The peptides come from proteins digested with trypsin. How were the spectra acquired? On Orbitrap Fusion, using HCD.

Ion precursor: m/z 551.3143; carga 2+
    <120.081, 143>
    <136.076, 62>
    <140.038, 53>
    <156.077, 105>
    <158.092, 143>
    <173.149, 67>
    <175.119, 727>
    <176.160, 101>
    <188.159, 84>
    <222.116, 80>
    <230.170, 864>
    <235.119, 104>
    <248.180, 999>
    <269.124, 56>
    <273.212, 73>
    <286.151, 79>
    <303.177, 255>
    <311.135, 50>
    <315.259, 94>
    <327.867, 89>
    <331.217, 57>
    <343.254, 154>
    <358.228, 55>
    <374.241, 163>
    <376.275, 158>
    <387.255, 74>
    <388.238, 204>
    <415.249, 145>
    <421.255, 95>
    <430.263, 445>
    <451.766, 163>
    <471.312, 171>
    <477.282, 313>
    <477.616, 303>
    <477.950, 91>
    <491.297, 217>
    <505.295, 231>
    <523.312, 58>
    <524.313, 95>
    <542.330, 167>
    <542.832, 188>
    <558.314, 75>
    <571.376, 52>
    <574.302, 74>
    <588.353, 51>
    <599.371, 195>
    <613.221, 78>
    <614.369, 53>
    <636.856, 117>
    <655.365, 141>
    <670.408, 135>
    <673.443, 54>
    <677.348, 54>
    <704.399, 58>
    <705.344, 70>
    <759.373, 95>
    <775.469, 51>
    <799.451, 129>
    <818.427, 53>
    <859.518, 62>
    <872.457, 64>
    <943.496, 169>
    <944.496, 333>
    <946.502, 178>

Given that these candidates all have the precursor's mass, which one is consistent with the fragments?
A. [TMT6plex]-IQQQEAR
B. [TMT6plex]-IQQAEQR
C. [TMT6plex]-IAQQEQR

B fits best. The counts of b and y ions that match are 5 for A, 8 for B and 6 for C.

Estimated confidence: 98%
Peak labels: 175.119 (y1+), 303.177 (y2+), 759.373 (y6+), 343.254 (b1+), 471.312 (b2+), 599.371 (b3+), 670.408 (b4+), 799.451 (b5+), 158.092 (y1-NH3+), 286.151 (y2-NH3+), 315.259 (a1+), 571.376 (a3+), 230.170 (cleaved tag)